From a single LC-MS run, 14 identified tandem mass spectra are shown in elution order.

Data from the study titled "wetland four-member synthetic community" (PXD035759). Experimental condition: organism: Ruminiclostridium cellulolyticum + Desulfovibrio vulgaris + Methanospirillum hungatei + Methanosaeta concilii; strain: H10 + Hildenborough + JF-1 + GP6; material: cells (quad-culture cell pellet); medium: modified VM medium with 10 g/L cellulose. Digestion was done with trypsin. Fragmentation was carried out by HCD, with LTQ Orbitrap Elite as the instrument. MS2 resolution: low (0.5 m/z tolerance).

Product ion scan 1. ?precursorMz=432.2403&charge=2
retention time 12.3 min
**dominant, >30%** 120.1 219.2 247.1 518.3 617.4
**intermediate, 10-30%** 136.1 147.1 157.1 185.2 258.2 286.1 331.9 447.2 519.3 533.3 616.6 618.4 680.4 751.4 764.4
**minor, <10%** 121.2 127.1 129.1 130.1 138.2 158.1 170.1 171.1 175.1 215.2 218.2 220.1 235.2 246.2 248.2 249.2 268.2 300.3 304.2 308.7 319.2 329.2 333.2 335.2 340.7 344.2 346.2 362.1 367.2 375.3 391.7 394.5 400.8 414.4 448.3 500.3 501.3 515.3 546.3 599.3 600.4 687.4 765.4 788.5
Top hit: VFVATNGR (99%)
Modified residues: none; Intensity explained: 56%; Measured neutral mass: 862.466 Da
Fragment assignments: {"120.1": "Imm-F", "157.1": "y1-H2O", "175.1": "y1", "219.2": "a2", "247.1": "b2", "447.2": "y4", "448.3": "y4 isotope", "518.3": "y5", "519.3": "y5 isotope", "599.3": "y6-H2O", "600.4": "y6-NH3", "617.4": "y6", "618.4": "y6 isotope", "764.4": "y7", "765.4": "y7 isotope"}

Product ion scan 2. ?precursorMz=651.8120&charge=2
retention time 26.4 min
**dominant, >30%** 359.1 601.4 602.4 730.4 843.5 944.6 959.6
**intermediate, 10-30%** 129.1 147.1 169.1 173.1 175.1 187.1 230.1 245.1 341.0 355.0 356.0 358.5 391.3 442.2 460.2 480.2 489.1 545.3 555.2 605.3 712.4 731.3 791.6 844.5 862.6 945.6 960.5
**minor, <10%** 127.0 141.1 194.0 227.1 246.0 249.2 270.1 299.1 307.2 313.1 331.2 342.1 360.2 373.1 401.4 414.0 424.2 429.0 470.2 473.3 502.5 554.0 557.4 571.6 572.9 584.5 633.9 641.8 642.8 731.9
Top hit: DGGETIEPLSER (99%)
Modified residues: none; Intensity explained: 54%; Measured neutral mass: 1301.609 Da
Fragment assignments: {"173.1": "b2", "175.1": "y1", "230.1": "b3", "331.2": "a4", "341.0": "b4-H2O", "359.1": "b4", "360.2": "b4 isotope", "391.3": "y3", "442.2": "b5-H2O", "460.2": "b5", "545.3": "a6", "555.2": "b6-H2O", "601.4": "y5", "602.4": "y5 isotope", "642.8": "precursor-H2O 2+", "712.4": "y6-H2O", "730.4": "y6", "731.3": "y6 isotope", "843.5": "y7", "844.5": "y7 isotope", "944.6": "y8", "945.6": "y8 isotope"}

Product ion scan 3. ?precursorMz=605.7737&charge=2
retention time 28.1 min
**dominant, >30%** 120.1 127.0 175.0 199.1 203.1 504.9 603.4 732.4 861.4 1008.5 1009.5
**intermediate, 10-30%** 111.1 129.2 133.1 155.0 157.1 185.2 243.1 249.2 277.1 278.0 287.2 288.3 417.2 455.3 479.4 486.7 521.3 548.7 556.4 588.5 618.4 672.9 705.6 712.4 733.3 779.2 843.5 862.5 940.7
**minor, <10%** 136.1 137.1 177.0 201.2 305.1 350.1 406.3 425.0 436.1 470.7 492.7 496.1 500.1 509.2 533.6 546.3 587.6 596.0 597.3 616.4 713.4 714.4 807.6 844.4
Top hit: AMFEEGEELR (99%)
Modified residues: none; Intensity explained: 56%; Measured neutral mass: 1209.533 Da
Fragment assignments: {"120.1": "Imm-F", "157.1": "y1-H2O", "175.0": "a2 or y1", "185.2": "b2-H2O", "203.1": "b2", "288.3": "y2", "350.1": "b3", "417.2": "y3", "479.4": "b4", "504.9": "y8 2+", "546.3": "y4", "603.4": "y5", "714.4": "y6-H2O", "732.4": "y6", "733.3": "y6 isotope", "843.5": "y7-H2O", "861.4": "y7", "862.5": "y7 isotope", "1008.5": "y8", "1009.5": "y8 isotope"}

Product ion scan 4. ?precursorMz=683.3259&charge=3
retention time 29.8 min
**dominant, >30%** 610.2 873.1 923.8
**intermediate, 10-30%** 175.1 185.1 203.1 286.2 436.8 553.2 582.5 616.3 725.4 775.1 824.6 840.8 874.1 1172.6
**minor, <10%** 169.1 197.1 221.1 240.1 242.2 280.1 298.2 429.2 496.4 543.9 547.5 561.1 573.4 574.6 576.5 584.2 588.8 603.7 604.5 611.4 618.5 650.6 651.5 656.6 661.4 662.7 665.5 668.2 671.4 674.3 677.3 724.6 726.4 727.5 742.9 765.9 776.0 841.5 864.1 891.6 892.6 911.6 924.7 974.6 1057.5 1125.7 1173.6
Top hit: TTTPVTFKDGGAFGDGTM[Oxidation]TK (99%)
Modified residues: oxidation on M18; Intensity explained: 63%; Measured neutral mass: 2046.956 Da
Fragment assignments: {"175.1": "a2", "185.1": "b2-H2O", "203.1": "b2", "286.2": "b3-H2O", "436.8": "y8 2+", "553.2": "y5", "582.5": "y17 3+", "588.8": "b12 2+", "610.2": "y18-H2O 3+", "616.3": "y18 3+", "662.7": "b13 2+", "668.2": "y6", "724.6": "y14 2+", "725.4": "y7", "726.4": "y7 isotope", "775.1": "y15 2+", "824.6": "y16 2+", "864.1": "y17-H2O 2+", "873.1": "y17 2+", "923.8": "y18 2+", "1057.5": "y11", "1172.6": "y12", "1173.6": "y12 isotope"}

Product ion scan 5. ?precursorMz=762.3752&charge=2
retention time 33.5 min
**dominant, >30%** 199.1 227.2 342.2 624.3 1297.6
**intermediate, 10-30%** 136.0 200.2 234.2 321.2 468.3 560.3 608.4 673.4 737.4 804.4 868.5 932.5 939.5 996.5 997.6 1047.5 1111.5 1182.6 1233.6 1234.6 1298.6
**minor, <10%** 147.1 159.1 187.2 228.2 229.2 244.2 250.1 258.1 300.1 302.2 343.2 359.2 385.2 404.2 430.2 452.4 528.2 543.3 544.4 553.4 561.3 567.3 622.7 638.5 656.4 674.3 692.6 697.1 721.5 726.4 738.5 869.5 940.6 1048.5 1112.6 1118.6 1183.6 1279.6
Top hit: LIDADGAMLGVM[Oxidation]SSK (95%)
Modified residues: oxidation on M12; Intensity explained: 61%; Measured neutral mass: 1522.736 Da
Fragment assignments: {"147.1": "y1", "199.1": "a2", "227.2": "b2", "234.2": "y2", "321.2": "y3", "342.2": "b3", "385.2": "a4", "468.3": "y4", "528.2": "b5", "624.3": "y6", "638.5": "b7-H2O", "656.4": "b7", "737.4": "y7", "738.5": "y7 isotope", "868.5": "y8", "869.5": "y8 isotope", "939.5": "y9", "940.6": "y9 isotope", "996.5": "y10", "997.6": "y10 isotope", "1111.5": "y11", "1112.6": "y11 isotope", "1182.6": "y12", "1183.6": "y12 isotope", "1279.6": "y13-H2O", "1297.6": "y13", "1298.6": "y13 isotope"}

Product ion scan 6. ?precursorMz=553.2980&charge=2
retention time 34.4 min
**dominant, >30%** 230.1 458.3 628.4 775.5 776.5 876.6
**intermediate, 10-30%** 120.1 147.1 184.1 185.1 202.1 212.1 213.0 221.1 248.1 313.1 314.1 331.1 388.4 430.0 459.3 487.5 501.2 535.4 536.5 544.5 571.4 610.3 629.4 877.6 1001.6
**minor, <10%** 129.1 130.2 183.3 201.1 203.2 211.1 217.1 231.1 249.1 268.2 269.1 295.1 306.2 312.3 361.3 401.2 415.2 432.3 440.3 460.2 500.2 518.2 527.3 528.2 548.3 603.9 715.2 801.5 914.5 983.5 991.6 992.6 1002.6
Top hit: NDTFGLPITK (99%)
Modified residues: none; Intensity explained: 73%; Measured neutral mass: 1104.581 Da
Fragment assignments: {"120.1": "Imm-F", "129.1": "y1-H2O", "130.2": "y1-NH3", "147.1": "y1", "202.1": "a2", "212.1": "b2-H2O", "213.0": "b2-NH3", "230.1": "b2", "248.1": "y2", "313.1": "b3-H2O", "331.1": "b3", "361.3": "y3", "388.4": "y7 2+", "440.3": "y4-H2O", "458.3": "y4", "459.3": "y4 isotope", "487.5": "y9-H2O 2+", "518.2": "b5-NH3", "544.5": "precursor-H2O 2+", "571.4": "y5", "628.4": "y6", "629.4": "y6 isotope", "775.5": "y7", "776.5": "y7 isotope", "876.6": "y8", "877.6": "y8 isotope", "991.6": "y9", "992.6": "y9 isotope"}

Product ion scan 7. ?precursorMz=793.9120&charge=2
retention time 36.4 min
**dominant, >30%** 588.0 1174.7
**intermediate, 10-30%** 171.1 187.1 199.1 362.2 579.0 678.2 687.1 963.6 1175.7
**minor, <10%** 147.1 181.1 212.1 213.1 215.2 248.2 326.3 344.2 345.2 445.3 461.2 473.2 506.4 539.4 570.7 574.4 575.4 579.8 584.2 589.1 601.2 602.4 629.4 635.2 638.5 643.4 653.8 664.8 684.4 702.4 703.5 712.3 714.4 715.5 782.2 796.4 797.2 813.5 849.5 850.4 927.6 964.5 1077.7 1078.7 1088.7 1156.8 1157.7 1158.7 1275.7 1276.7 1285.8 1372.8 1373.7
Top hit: DVPTPNNFQLVNTK (99%)
Modified residues: none; Intensity explained: 72%; Measured neutral mass: 1585.809 Da
Fragment assignments: {"147.1": "y1", "187.1": "a2", "215.2": "b2", "248.2": "y2", "344.2": "y3-H2O", "345.2": "y3-NH3", "362.2": "y3", "461.2": "y4", "539.4": "y9 2+", "574.4": "y5", "575.4": "y5 isotope", "579.0": "y10-H2O 2+", "588.0": "y10 2+", "638.5": "y11 2+", "678.2": "y12-H2O 2+", "684.4": "y6-H2O", "687.1": "y12 2+", "702.4": "y6", "703.5": "y6 isotope", "849.5": "y7", "850.4": "y7 isotope", "963.6": "y8", "964.5": "y8 isotope", "1077.7": "y9", "1078.7": "y9 isotope", "1157.7": "y10-NH3", "1158.7": "y10-NH3 isotope", "1174.7": "y10", "1175.7": "y10 isotope", "1275.7": "y11", "1276.7": "y11 isotope", "1372.8": "y12", "1373.7": "y12 isotope"}

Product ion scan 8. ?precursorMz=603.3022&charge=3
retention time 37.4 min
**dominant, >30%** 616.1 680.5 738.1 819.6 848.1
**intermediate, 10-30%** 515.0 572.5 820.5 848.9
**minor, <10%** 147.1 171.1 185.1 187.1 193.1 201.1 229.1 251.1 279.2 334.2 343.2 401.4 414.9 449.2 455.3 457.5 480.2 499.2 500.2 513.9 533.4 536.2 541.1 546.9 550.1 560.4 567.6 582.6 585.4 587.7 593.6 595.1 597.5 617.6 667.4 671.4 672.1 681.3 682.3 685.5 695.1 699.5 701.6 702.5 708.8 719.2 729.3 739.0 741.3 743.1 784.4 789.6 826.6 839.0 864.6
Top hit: LGYDESDNLVNSLRGR (99%)
Modified residues: none; Intensity explained: 60%; Measured neutral mass: 1806.885 Da
Fragment assignments: {"171.1": "b2", "334.2": "b3", "449.2": "b4", "515.0": "y9 2+", "572.5": "y10 2+", "616.1": "y11 2+", "680.5": "y12 2+", "738.1": "y13 2+", "819.6": "y14 2+", "848.1": "y15 2+"}

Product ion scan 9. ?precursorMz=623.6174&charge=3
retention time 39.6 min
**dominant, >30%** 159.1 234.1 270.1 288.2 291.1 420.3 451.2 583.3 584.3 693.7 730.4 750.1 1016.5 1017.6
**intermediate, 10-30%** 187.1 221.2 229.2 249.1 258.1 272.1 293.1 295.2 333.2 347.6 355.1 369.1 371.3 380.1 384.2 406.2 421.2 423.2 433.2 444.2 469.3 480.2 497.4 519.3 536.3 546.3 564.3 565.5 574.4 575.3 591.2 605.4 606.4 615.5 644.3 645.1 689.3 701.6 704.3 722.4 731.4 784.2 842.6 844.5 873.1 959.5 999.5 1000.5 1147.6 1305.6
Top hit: ASEYIGTMGDNFYSVSK (99%)
Modified residues: none; Intensity explained: 56%; Measured neutral mass: 1867.830 Da
Fragment assignments: {"159.1": "b2", "234.1": "y2", "270.1": "b3-H2O", "288.2": "b3", "333.2": "y3", "420.3": "y4", "421.2": "y4 isotope", "423.2": "a4 or y7 2+", "433.2": "b4-H2O", "451.2": "b4", "480.2": "y8 2+", "536.3": "a5", "546.3": "b5-H2O", "564.3": "b5", "574.4": "y10 2+", "583.3": "y5", "584.3": "y5 isotope", "704.3": "b7-H2O", "722.4": "b7", "730.4": "y6", "731.4": "y6 isotope", "844.5": "y7", "959.5": "y8", "1016.5": "y9", "1017.6": "y9 isotope", "1147.6": "y10", "1305.6": "y12"}

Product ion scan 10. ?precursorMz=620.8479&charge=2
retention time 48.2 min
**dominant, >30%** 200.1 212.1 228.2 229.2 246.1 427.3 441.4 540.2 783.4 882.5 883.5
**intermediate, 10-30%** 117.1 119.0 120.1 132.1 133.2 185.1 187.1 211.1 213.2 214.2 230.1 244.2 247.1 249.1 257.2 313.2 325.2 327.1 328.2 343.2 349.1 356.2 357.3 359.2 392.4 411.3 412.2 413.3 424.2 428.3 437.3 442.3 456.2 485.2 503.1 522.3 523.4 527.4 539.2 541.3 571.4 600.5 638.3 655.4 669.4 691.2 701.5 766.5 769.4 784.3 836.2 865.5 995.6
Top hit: VQQAIENVINL (99%)
Modified residues: none; Intensity explained: 51%; Measured neutral mass: 1239.681 Da
Fragment assignments: {"132.1": "y1", "200.1": "a2", "211.1": "b2-NH3", "228.2": "b2", "246.1": "y2", "328.2": "a3", "356.2": "b3", "359.2": "y3", "427.3": "b4", "428.3": "b4 isotope", "522.3": "b5-H2O", "540.2": "b5", "541.3": "b5 isotope", "669.4": "b6", "701.5": "y6", "766.5": "b7-NH3", "783.4": "b7", "784.3": "b7 isotope", "865.5": "b8-NH3", "882.5": "b8", "883.5": "b8 isotope", "995.6": "b9"}

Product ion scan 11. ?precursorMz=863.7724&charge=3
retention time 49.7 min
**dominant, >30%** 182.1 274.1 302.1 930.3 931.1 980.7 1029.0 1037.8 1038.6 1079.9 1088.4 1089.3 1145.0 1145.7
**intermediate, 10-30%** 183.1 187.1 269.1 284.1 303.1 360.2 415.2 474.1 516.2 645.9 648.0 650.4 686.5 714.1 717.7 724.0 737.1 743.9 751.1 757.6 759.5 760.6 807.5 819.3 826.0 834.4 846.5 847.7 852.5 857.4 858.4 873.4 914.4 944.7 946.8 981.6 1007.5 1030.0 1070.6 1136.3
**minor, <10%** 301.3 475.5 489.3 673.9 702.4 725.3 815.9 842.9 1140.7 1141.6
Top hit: DWLTNTPLITTTDKAESNDIVGGK (90%)
Modified residues: none; Intensity explained: 42%; Measured neutral mass: 2588.295 Da
Fragment assignments: {"187.1": "y2-NH3", "274.1": "a2", "284.1": "b2-H2O", "302.1": "b2", "360.2": "y4", "415.2": "b3", "516.2": "b4", "702.4": "y7", "717.7": "y14 2+", "737.1": "b13 2+", "930.3": "y18 2+", "944.7": "b17 2+", "980.7": "y19 2+", "1037.8": "y20 2+", "1088.4": "y21 2+", "1145.0": "y22 2+"}

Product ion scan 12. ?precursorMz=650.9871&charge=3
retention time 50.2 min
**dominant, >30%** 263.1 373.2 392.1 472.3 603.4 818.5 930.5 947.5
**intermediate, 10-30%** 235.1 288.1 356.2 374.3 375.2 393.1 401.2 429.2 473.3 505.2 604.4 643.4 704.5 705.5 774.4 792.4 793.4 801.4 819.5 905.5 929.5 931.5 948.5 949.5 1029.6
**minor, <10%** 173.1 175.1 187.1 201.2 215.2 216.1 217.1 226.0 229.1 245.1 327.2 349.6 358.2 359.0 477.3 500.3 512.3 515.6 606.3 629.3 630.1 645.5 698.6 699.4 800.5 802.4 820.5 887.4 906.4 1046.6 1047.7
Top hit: FDEITADLVENTMVPTR (99%)
Modified residues: none; Intensity explained: 70%; Measured neutral mass: 1949.939 Da
Fragment assignments: {"175.1": "y1", "187.1": "y3 2+", "235.1": "a2", "245.1": "b2-H2O", "263.1": "b2", "356.2": "y3-NH3", "373.2": "y3", "374.3": "y3 isotope", "392.1": "b3", "393.1": "b3 isotope", "472.3": "y4", "473.3": "y4 isotope", "477.3": "a4", "505.2": "b4", "603.4": "y5", "604.4": "y5 isotope", "606.3": "b5", "704.5": "y6", "705.5": "y6 isotope", "774.4": "b7-H2O", "792.4": "b7", "793.4": "b7 isotope", "800.5": "y7-H2O", "801.4": "y7-NH3", "802.4": "y7-NH3 isotope", "818.5": "y7", "819.5": "y7 isotope", "905.5": "b8", "906.4": "b8 isotope", "929.5": "y8-H2O", "947.5": "y8", "948.5": "y8 isotope", "1046.6": "y9"}

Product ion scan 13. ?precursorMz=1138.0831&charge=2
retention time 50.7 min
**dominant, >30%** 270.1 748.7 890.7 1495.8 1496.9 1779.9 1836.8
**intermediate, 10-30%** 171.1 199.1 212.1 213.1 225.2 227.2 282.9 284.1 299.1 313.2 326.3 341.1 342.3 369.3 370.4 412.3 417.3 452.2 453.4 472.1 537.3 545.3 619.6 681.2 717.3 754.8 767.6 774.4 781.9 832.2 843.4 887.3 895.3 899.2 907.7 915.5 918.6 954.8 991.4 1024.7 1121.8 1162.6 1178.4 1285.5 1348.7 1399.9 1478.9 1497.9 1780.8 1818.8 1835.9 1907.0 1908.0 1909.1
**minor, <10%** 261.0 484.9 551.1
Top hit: VVAVAGPGEPLFNEETFETLR (90%)
Modified residues: none; Intensity explained: 38%; Measured neutral mass: 2274.152 Da
Fragment assignments: {"171.1": "a2", "199.1": "b2", "270.1": "b3", "369.3": "b4", "412.3": "a5", "748.7": "y12 2+", "895.3": "y7", "918.6": "y16 2+", "1024.7": "y8", "1285.5": "y10", "1495.8": "y12", "1496.9": "y12 isotope", "1818.8": "y16-NH3", "1835.9": "y16", "1907.0": "y17", "1908.0": "y17 isotope"}

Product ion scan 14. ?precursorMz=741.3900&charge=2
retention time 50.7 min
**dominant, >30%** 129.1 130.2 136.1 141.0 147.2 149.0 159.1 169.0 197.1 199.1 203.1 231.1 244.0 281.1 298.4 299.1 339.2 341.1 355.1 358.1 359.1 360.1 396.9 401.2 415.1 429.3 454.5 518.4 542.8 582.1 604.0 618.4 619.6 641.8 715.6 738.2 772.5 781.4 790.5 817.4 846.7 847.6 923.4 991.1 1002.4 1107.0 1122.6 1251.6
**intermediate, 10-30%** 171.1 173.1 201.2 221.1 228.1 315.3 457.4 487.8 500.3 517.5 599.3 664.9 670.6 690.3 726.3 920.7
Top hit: TEEYISELISGIK (99%)
Modified residues: none; Intensity explained: 20%; Measured neutral mass: 1480.765 Da
Fragment assignments: {"129.1": "y1-H2O", "136.1": "Imm-Y", "147.2": "y1", "203.1": "a2", "231.1": "b2", "500.3": "y5-NH3", "517.5": "y5", "846.7": "y8", "1122.6": "y10", "1251.6": "y11"}